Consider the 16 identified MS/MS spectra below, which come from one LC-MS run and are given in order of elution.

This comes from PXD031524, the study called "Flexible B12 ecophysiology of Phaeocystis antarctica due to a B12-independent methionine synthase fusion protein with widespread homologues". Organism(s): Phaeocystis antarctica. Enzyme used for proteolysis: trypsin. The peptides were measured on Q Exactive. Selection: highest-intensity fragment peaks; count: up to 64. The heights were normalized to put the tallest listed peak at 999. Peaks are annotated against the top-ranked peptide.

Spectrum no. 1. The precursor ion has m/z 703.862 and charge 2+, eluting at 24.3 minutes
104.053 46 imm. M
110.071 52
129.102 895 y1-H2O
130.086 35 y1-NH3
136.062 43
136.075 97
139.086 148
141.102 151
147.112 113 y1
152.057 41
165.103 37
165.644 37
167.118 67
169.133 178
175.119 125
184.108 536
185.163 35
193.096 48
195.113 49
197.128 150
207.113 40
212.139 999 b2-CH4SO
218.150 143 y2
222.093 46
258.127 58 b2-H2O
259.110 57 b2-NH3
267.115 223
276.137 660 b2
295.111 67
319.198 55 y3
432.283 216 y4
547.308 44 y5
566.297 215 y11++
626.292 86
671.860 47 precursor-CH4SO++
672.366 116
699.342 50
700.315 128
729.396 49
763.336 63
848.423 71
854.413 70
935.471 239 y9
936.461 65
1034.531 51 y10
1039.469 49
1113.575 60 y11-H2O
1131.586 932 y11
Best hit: M[Oxidation]KPVSTEADLTAK (firm)
Matched intensity: 63%
Bond coverage: 8 of 12
Residues the ladder does not order: M1-K2, S5-A8

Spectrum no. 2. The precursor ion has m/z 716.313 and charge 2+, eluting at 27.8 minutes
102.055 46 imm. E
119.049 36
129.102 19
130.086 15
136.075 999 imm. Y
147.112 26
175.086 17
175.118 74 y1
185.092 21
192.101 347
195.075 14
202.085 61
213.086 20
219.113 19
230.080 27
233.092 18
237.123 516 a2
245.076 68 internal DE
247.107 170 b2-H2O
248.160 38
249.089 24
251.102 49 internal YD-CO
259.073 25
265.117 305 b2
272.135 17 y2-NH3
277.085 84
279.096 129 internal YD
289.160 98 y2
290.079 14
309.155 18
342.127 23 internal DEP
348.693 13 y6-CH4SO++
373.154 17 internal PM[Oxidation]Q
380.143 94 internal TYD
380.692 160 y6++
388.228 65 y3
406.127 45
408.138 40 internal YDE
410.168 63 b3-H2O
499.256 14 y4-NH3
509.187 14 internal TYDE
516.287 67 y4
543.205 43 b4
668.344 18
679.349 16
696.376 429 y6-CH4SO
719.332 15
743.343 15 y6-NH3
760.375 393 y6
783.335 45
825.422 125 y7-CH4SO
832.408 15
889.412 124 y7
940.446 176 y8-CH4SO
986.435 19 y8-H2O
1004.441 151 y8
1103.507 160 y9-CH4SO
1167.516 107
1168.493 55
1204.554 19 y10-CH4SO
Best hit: YTYDEPM[Oxidation]QVNR (firm)
Matched intensity: 80%
Bond coverage: 8 of 10
Residues the ladder does not order: Y1-T2, P6-M7

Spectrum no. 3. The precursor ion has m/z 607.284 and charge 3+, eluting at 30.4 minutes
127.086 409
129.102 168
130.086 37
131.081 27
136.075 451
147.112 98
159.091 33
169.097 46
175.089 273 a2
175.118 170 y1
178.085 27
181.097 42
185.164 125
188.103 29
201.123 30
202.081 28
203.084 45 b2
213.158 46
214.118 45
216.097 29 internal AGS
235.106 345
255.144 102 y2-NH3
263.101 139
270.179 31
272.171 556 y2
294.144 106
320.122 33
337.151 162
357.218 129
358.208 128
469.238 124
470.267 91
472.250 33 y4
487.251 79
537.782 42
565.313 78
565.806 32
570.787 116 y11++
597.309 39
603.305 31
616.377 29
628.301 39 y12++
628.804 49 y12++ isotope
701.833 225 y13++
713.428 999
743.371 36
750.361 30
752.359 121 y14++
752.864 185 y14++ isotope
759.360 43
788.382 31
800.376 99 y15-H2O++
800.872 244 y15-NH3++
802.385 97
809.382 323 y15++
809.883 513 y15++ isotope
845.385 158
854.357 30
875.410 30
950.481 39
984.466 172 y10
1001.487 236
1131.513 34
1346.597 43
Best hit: AMNTFDRPEAGSAAEPR (firm)
Matched intensity: 39%
Bond coverage: 9 of 16
Residues the ladder does not order: A1-M2, P8-A13, A14-E15

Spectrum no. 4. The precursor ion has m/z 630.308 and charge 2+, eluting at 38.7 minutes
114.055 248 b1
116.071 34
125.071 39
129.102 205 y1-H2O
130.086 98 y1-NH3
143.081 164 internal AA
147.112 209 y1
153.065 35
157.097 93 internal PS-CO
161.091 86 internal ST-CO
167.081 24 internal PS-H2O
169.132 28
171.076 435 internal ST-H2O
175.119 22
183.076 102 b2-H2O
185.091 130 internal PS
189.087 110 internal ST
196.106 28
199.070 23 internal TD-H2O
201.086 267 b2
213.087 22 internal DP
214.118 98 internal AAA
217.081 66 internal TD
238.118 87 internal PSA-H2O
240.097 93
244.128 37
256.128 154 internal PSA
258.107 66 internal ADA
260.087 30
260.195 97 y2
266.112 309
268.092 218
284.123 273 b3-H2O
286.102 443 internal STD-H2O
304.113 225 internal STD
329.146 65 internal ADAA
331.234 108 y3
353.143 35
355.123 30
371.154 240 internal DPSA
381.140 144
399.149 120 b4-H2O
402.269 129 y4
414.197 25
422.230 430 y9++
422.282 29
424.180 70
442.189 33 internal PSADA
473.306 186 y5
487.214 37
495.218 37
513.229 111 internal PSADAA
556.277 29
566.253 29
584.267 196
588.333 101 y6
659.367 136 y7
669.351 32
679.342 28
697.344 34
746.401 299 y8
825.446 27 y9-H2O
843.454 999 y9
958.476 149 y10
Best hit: [Acetyl]-ASTDPSADAAALK (firm)
Matched intensity: 81%
Bond coverage: 12 of 12
Residues the ladder does not order: none

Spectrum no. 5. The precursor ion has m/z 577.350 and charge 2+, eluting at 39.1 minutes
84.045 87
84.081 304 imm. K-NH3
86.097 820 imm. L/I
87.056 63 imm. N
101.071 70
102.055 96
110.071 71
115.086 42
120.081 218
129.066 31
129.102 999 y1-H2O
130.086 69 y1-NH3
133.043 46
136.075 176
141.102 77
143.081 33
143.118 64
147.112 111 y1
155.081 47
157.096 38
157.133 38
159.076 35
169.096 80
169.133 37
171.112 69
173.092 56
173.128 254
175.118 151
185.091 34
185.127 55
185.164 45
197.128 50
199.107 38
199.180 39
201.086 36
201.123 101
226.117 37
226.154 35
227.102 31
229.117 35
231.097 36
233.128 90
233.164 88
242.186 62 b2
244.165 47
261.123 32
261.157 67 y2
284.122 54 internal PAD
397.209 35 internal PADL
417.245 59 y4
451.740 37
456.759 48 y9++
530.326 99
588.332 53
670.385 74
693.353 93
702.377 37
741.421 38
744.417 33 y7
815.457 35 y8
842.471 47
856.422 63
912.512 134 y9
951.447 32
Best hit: LKPADLVGVNK (firm)
Matched intensity: 47%
Bond coverage: 6 of 10
Residues the ladder does not order: L1-K2, D5-V7, G8-V9

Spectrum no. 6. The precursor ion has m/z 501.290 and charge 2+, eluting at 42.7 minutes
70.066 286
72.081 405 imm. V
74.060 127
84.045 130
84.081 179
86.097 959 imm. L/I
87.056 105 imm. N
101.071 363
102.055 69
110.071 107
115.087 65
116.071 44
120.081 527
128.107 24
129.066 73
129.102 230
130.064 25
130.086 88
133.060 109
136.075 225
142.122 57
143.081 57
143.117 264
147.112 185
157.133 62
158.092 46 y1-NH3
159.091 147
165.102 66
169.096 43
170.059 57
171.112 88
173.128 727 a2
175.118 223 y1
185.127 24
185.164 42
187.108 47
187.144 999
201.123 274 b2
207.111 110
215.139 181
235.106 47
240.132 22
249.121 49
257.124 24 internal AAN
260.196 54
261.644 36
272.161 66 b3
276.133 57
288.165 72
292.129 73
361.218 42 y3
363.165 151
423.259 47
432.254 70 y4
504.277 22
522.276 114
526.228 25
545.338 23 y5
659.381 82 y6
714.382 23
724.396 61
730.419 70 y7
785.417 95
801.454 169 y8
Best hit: SIAANLASVR (firm)
Matched intensity: 35%
Bond coverage: 7 of 9
Residues the ladder does not order: S1-I2, S8-V9

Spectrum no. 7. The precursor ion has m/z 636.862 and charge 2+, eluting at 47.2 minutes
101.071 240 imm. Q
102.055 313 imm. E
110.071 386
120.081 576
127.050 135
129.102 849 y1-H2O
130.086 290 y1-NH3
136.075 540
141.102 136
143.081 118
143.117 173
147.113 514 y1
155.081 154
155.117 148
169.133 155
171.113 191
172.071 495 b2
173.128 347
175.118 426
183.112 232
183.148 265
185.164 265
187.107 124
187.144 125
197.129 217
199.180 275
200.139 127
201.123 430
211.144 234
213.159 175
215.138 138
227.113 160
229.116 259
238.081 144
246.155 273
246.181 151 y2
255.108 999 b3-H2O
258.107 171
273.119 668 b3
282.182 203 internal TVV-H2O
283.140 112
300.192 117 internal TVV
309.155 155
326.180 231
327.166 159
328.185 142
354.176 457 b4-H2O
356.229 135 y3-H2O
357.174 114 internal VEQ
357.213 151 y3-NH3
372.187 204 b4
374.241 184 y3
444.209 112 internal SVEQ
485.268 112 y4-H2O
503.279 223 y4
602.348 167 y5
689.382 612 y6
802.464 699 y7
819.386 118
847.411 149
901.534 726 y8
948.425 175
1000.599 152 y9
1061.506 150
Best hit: GNTVVISVEQVK (firm)
Matched intensity: 51%
Bond coverage: 10 of 11
Residues the ladder does not order: G1-N2

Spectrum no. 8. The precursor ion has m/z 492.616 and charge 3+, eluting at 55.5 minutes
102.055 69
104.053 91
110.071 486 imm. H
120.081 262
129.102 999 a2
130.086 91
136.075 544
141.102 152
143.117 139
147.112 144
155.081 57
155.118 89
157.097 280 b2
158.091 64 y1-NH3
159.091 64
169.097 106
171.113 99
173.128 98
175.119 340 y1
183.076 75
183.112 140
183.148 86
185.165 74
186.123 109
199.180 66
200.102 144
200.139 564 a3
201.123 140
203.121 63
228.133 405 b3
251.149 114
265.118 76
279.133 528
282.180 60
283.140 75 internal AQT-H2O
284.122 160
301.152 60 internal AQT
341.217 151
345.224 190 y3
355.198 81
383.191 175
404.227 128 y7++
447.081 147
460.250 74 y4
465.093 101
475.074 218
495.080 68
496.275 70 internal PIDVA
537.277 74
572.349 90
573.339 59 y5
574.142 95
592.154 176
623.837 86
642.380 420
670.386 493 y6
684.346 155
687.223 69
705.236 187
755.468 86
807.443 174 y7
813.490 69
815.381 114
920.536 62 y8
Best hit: GVAQTVLHPIDVAR (firm)
Matched intensity: 41%
Bond coverage: 9 of 13
Residues the ladder does not order: G1-V2, Q4-V6, V12-A13

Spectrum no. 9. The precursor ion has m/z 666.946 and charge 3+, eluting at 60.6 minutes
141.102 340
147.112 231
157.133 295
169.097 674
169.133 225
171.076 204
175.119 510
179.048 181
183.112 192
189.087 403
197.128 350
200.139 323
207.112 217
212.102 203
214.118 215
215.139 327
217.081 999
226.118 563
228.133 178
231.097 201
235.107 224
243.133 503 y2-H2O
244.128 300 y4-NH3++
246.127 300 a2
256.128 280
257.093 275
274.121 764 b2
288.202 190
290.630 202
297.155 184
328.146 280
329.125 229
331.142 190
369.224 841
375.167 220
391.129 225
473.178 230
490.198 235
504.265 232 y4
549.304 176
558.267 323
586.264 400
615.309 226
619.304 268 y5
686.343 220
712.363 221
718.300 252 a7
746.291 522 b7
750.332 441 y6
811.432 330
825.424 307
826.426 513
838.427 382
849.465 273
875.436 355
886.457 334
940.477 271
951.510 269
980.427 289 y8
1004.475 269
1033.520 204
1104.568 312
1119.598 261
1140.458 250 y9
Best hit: IC[Carbamidomethyl]PASC[Carbamidomethyl]GIC[Carbamidomethyl]TEMDKDEL (good)
Matched intensity: 20%
Bond coverage: 7 of 16
Residues the ladder does not order: I1-C2, P3-G7, T10-E11, K14-L17

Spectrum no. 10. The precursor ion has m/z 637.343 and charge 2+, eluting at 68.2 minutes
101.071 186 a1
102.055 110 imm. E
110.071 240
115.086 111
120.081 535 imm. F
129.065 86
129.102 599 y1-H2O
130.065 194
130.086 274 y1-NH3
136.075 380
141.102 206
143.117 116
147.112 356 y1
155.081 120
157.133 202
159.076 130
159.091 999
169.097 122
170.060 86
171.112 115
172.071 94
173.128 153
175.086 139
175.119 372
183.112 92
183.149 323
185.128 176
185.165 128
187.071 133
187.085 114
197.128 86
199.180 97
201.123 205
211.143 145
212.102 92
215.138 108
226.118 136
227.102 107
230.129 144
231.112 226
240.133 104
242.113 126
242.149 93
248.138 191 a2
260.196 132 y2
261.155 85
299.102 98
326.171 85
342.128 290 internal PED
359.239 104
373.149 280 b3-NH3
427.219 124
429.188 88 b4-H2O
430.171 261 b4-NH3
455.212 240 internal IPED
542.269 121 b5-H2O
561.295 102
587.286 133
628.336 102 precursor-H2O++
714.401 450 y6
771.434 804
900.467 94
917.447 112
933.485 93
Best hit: QFNGIPEDIIK (good)
Matched intensity: 34%
Bond coverage: 3 of 10
Residues the ladder does not order: Q1-I5, P6-I9

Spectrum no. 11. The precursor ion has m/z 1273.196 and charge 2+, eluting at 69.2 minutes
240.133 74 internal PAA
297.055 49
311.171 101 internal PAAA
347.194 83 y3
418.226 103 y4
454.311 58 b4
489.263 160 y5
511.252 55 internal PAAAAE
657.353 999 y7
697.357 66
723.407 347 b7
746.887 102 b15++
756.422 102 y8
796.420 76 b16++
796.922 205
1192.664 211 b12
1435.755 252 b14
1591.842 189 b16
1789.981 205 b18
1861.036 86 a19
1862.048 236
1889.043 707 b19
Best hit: VVVRPGDAIIGDQDGVVVVPAAAAEK (good)
Matched intensity: 88%
Bond coverage: 11 of 25
Residues the ladder does not order: V1-R4, P5-D7, A8-D12, Q13-D14, P20-A21, A24-K26

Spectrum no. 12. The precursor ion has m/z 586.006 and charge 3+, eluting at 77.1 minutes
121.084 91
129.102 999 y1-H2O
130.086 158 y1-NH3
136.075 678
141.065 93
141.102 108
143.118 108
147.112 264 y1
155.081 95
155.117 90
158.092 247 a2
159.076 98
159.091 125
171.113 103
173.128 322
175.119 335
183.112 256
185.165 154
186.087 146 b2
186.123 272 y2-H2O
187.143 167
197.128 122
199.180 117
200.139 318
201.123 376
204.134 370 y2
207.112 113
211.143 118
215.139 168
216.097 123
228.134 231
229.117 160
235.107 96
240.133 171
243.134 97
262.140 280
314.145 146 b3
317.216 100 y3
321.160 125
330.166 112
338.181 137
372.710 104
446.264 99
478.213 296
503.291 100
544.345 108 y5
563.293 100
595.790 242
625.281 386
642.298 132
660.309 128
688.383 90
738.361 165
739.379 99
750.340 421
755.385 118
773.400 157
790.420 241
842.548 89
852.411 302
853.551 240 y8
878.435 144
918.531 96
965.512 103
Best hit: NAQLGSFGKPLVLNLGK (good)
Matched intensity: 25%
Bond coverage: 7 of 16
Residues the ladder does not order: N1-A2, L4-K9, P10-V12, L13-N14
Likely co-fragmented peptide: QVPHGGTLINLFSEDK (3+, m/z 585.64): 228.134 is b2; 262.140 is y2; 478.213 is y4; 625.281 is y5; 738.361 is y6; 790.420 is b8; 852.411 is y7

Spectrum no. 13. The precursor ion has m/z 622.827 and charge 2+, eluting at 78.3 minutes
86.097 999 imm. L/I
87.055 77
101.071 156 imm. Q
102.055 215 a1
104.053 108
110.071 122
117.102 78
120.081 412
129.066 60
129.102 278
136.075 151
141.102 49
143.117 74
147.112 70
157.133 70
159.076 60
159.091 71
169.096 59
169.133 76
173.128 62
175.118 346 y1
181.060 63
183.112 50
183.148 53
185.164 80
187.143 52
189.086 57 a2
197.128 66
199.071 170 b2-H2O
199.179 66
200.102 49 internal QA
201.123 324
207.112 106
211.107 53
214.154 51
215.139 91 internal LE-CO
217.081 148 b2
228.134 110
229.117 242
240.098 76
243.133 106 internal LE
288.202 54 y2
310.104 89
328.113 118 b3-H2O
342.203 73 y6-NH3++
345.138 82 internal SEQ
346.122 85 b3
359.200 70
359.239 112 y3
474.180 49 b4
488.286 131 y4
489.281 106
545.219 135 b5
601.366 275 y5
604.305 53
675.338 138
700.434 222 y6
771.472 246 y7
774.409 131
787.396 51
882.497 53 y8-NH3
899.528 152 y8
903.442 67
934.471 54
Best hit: [Acetyl]-SSEQAVLEALR (firm)
Matched intensity: 51%
Bond coverage: 9 of 10
Residues the ladder does not order: S1-S2

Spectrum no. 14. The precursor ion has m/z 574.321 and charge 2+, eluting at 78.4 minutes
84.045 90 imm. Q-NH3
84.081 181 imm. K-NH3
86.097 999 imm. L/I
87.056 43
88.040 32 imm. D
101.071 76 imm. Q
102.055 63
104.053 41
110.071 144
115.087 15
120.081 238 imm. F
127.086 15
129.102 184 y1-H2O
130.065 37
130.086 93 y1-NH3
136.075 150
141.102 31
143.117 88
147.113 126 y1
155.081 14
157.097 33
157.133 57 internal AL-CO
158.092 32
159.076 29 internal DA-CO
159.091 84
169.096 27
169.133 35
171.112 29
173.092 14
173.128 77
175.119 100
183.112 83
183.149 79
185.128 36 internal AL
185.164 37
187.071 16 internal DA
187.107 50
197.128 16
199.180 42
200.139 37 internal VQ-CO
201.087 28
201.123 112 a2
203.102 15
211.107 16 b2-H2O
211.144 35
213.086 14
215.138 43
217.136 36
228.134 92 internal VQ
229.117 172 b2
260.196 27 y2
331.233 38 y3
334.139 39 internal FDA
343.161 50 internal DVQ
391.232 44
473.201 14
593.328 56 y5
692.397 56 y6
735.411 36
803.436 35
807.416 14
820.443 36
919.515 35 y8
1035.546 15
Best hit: IDVQVFDALK (firm)
Matched intensity: 62%
Bond coverage: 6 of 9
Residues the ladder does not order: I1-D2, V3-Q4, F6-D7

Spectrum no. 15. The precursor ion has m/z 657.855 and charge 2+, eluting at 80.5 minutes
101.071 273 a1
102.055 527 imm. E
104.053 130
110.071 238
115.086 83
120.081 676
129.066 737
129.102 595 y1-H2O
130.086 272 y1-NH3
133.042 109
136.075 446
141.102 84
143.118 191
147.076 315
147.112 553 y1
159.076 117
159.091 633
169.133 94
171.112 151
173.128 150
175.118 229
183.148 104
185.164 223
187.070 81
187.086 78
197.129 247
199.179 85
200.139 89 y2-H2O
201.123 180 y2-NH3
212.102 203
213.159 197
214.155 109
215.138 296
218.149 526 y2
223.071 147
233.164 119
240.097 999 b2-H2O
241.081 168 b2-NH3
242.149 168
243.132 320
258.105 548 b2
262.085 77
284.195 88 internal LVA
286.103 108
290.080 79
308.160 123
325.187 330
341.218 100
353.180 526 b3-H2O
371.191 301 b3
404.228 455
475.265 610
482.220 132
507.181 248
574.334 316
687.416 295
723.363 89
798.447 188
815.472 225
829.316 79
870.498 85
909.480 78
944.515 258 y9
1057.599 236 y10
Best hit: QELVAEREAAAK (good)
Matched intensity: 37%
Bond coverage: 4 of 11
Residues the ladder does not order: Q1-E2, V4-A10

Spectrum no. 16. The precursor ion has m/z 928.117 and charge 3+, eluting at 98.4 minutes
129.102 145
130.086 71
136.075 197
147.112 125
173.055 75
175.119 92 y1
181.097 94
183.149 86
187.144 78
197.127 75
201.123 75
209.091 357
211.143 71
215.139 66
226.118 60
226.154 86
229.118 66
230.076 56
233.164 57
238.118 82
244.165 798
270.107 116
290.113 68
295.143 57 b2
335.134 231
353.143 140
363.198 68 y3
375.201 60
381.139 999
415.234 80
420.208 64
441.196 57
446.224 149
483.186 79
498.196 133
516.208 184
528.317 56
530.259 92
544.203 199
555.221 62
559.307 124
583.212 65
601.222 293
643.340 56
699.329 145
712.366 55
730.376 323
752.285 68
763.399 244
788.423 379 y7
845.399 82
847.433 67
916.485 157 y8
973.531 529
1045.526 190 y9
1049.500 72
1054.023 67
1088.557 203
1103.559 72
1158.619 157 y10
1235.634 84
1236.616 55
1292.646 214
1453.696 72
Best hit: FFSSQDTPGGTSLADILEQPQSITSR (good)
Matched intensity: 12%
Bond coverage: 7 of 25
Residues the ladder does not order: S3-I16, P20-I23, T24-S25